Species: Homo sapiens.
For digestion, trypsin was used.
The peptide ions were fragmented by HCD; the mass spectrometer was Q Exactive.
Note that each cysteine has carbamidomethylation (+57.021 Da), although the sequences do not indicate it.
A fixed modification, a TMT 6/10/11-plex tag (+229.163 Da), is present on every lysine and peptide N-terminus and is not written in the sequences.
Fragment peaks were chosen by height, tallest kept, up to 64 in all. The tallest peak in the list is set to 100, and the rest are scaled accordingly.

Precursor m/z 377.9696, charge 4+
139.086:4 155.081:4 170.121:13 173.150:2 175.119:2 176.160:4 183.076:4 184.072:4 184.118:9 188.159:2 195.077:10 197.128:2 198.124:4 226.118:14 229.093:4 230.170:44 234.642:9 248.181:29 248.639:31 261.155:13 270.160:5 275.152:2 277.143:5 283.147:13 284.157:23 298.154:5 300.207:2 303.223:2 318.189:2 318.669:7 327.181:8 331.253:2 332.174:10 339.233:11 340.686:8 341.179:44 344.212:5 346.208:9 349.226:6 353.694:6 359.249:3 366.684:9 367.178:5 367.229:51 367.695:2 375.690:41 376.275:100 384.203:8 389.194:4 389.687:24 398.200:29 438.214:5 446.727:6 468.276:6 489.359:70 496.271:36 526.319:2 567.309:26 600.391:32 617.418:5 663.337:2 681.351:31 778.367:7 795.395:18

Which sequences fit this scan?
{"HEANNPQLK": "99%"}

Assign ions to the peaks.
376.28 is y1, 489.36 is y2, 367.23 is b1, 230.17 is tag ion, 341.18 is b4²⁺, 496.27 is b2, 600.39 is y3-NH3, 248.64 is b2²⁺, 681.35 is b4, 398.20 is b5²⁺, 567.31 is b3, 389.69 is b5-NH3²⁺, 284.16 is b3²⁺, 795.40 is b5, 226.12 is internal PQ, 339.23 is a1, 332.17 is b4-H2O²⁺, 184.12 is b1²⁺, 778.37 is b5-NH3, 349.23 is y4-NH3²⁺, 446.73 is b6²⁺, 468.28 is a2, 438.21 is b6-NH3²⁺, 617.42 is y3, 229.09 is internal NN, 389.19 is b5-H2O²⁺, 198.12 is internal PQ-CO, 359.25 is y1-NH3, 663.34 is b4-H2O, 275.15 is b3-H2O²⁺